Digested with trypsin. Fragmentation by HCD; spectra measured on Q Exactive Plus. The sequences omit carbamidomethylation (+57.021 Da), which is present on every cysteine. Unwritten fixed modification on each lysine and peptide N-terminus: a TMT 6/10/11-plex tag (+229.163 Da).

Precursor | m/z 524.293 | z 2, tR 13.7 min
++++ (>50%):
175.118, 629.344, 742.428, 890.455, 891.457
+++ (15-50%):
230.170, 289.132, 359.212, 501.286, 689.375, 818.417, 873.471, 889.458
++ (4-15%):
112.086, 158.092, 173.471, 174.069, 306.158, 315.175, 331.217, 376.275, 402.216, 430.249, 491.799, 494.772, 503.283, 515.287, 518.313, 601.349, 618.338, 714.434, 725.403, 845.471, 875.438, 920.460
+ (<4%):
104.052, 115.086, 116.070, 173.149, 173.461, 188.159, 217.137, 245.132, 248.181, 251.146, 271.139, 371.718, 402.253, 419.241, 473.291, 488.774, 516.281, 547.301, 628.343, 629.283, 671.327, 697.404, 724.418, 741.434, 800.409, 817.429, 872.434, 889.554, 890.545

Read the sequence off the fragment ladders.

With m/z 524.293 and charge 2+, the precursor has a neutral mass of 1046.571 Da.

y ions read from the C-terminal end; the starting point is water plus a proton (19.018):
y1 175.118: +156.100 = R
y2 306.158: +131.040 = M
y3 419.241: +113.083 = L/I
y4 547.301: +128.060 = Q
y5 618.338: +71.037 = A
y6 689.375: +71.037 = A
Whole peptide (MH+) minus the last y ion: 358.20 = E with the terminal +229.16

b ions: N-terminus first, starting mass one proton (1.007):
b1 359.212: +358.205 = E with the terminal +229.16
b2 430.249: +71.037 = A
b3 501.286: +71.037 = A
b4 629.344: +128.058 = Q
b5 742.428: +113.084 = L/I
b6 873.471: +131.043 = M
From the last b ion up to MH+ less water: 156.10 = R

Peptide match EAAQLMR; calc. mass 1046.575 Da. These steps cannot tell L from I.

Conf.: 0.99
Ions assigned:
| m/z | ion |
|---|---|
| 104.052 | imm(M) |
| 112.086 | imm(R-17) |
| 158.092 | y(1)-17 |
| 175.118 | y(1) |
| 217.137 | int. LM-28 |
| 230.170 | tag ion |
| 245.132 | int. LM |
| 271.139 | int. AAQ |
| 289.132 | y(2)-17 |
| 306.158 | y(2) |
| 331.217 | a(1) |
| 359.212 | b(1) |
| 402.216 | y(3)-17 |
| 402.253 | a(2) |
| 419.241 | y(3) |
| 430.249 | b(2) |
| 473.291 | a(3) |
| 501.286 | b(3) |
| 515.287 | precursor-18^2 |
| 547.301 | y(4) |
| 601.349 | a(4) |
| 618.338 | y(5) |
| 629.344 | b(4) |
| 689.375 | y(6) |
| 714.434 | a(5) |
| 724.418 | b(5)-18 |
| 725.403 | b(5)-17 |
| 742.428 | b(5) |
| 845.471 | a(6) |
| 873.471 | b(6) |